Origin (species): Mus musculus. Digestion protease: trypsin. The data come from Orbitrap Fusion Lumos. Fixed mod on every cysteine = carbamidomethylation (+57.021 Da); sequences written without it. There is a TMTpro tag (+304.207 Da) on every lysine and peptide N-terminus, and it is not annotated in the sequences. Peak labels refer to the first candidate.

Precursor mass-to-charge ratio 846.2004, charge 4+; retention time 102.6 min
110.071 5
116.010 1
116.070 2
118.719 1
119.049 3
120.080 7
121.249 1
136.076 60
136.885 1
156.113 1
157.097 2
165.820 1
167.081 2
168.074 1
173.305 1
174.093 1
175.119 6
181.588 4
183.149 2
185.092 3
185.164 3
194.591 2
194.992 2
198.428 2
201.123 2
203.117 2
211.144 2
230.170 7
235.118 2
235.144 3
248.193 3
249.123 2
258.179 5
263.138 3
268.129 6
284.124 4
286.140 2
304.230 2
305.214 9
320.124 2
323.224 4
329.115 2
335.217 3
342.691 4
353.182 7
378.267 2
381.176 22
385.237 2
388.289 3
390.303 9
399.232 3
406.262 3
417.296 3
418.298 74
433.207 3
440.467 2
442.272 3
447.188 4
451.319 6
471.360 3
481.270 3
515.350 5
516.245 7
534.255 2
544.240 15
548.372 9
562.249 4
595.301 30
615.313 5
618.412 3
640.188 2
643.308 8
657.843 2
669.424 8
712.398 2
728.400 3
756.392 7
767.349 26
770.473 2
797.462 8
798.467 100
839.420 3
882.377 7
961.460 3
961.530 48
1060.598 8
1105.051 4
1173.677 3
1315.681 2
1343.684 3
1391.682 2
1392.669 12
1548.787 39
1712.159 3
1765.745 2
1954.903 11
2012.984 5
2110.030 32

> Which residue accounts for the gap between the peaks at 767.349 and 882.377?
Taking the difference yields 115.028, in agreement with aspartate (D), residue mass 115.027.

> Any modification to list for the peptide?
No.

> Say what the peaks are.
175.119 y1 +R | 595.301 y4 +FCI | 767.349 y6 +GD | 882.377 y7 +D | 657.843 y8(2+) +K | 1548.787 y10 +PH | 839.420 y11(2+) +E | 2012.984 y14 +STF | 2110.030 y15 +P | 1105.051 y16(2+) +V | 418.298 b1 +L | 515.350 b2 +P | 669.424 b4 +PG | 798.467 b5 +E | 961.530 b6 +Y | 1060.598 b7 +V | 1173.677 b8 +L | 390.303 a1 | 770.473 a5 | 157.097 int. PS-CO | 167.081 int. PS-H2O | 185.092 int. PS | 235.118 int. PH | 235.144 int. YV-CO | 249.123 int. TF | 263.138 int. YV | 268.129 int. PST-H2O | 284.124 int. PGE | 286.140 int. PST | 320.124 int. GDF | 381.176 int. PPGE | 433.207 int. PSTF | 447.188 int. PGEY | 544.240 int. PPGEY | 562.249 int. PSTFE | 643.308 int. PPGEYV | 110.071 imm H | 120.080 imm F | 136.076 imm Y | 305.214 cleaved tag

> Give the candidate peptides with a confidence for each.
LPPGEYVLVPSTFEPHKDGDFCIR
Confidence: high

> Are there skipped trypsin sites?
The enzyme failed to cut after K17, giving a count of 1.

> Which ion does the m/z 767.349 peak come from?
m/z 767.349: y6, the last 6 residues (GDFCIR), charge 1+.

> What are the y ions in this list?
y1, y4, y6, y7, y8, y10, y11, y14, y15 and y16.